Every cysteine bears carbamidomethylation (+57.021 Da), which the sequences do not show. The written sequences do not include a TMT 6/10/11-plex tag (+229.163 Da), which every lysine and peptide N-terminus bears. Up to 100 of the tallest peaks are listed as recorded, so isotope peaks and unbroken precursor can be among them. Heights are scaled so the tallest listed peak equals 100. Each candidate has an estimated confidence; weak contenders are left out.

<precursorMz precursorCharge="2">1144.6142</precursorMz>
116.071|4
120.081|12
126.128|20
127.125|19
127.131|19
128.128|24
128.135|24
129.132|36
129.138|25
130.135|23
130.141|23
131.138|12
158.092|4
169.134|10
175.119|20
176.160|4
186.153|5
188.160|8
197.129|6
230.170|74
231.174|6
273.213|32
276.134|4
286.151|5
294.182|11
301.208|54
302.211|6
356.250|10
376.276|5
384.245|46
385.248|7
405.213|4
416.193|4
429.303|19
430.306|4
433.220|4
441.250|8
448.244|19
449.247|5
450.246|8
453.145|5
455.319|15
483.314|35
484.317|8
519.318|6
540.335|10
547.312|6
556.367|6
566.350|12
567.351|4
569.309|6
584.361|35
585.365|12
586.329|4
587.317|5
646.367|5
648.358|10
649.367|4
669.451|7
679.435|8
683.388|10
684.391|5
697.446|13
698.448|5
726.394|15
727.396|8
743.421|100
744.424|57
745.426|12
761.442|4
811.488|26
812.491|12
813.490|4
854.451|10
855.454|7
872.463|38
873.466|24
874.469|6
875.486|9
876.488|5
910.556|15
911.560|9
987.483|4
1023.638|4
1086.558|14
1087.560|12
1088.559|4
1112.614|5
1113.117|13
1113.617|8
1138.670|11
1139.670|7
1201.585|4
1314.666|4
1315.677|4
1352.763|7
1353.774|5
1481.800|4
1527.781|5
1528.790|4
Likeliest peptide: AM[Oxidation]VTINVLDVDEPPVFQR
Posterior probability: 0.99
Elemental formula: C99[13C]4H167N24[15N]O31S; Precursor mass error: +2.3 ppm; Share of listed intensity explained: 88%; Organism: Mus musculus; Neutral mass: 2287.214 Da; Order not fixed by the main ion series: P14-V15, F16-Q17
Fragment assignments: Imm-F = 120.081, tag reporter = 126.128, tag reporter = 127.125, tag reporter = 127.131, tag reporter = 128.128, tag reporter = 128.135, tag reporter = 129.132, tag reporter = 129.138, tag reporter = 130.135, tag reporter = 130.141, tag reporter = 131.138, y1-NH3 = 158.092, int(PV-CO) = 169.134, y1 = 175.119, int(PV) = 197.129, cleaved tag = 230.170, cleaved tag iso1 = 231.174, a1 = 273.213, int(FQ) = 276.134, y2-NH3 = 286.151, int(PPV) = 294.182, b1 = 301.208, b1 iso1 = 302.211, b2-CH4SO = 384.245, b2-CH4SO iso1 = 385.248, y3-NH3 = 433.220, int(PPVF) = 441.250, b2 = 448.244, b2 iso1 = 449.247, y3 = 450.246, b3-CH4SO = 483.314, b3-CH4SO iso1 = 484.317, a3 = 519.318, b3 = 547.312, int(PPVFQ) = 569.309, b4-CH4SO = 584.361, b4-CH4SO iso1 = 585.365, y5 = 646.367, b4 = 648.358, b4 iso1 = 649.367, b5-CH4SO = 697.446, b5-CH4SO iso1 = 698.448, y6-NH3 = 726.394, y6-NH3 iso1 = 727.396, y6 = 743.421, y6 iso1 = 744.424, y6 iso2 = 745.426, b5 = 761.442, b6-CH4SO = 811.488, b6-CH4SO iso1 = 812.491, b6-CH4SO iso2 = 813.490, y7-H2O = 854.451, y7-H2O iso1 = 855.454, y7 = 872.463, y7 iso1 = 873.466, y7 iso2 = 874.469, b6 = 875.486, b6 iso1 = 876.488, b7-CH4SO = 910.556, b7-CH4SO iso1 = 911.560, y8 = 987.483, b8-CH4SO = 1023.638, y9 = 1086.558, y9 iso1 = 1087.560, y9 iso2 = 1088.559, precursor-CH4SO 2+ = 1112.614, precursor-CH4SO 2+ iso1 = 1113.117, precursor-CH4SO 2+ iso2 = 1113.617, b9-CH4SO = 1138.670, b9-CH4SO iso1 = 1139.670, y10 = 1201.585, y11 = 1314.666, y11 iso1 = 1315.677, b11-CH4SO = 1352.763, b11-CH4SO iso1 = 1353.774, b12-CH4SO = 1481.800, y13 = 1527.781, y13 iso1 = 1528.790

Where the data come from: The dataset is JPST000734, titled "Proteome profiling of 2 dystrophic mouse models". The sample analysed here came from Mus musculus. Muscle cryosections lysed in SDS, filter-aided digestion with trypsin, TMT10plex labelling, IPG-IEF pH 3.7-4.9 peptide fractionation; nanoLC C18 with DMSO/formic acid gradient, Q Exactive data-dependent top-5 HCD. Recorded for this sample: strain: C57BL/6 background; material: tibialis anterior muscle; health: mixed: healthy and Duchenne muscular dystrophy models; multiplexed genotypes: wild type, mdx, mdx52 (3 mice each); fraction: IEF fraction 24. Enzyme used for proteolysis: trypsin. Which instrument and fragmentation? Q Exactive and HCD.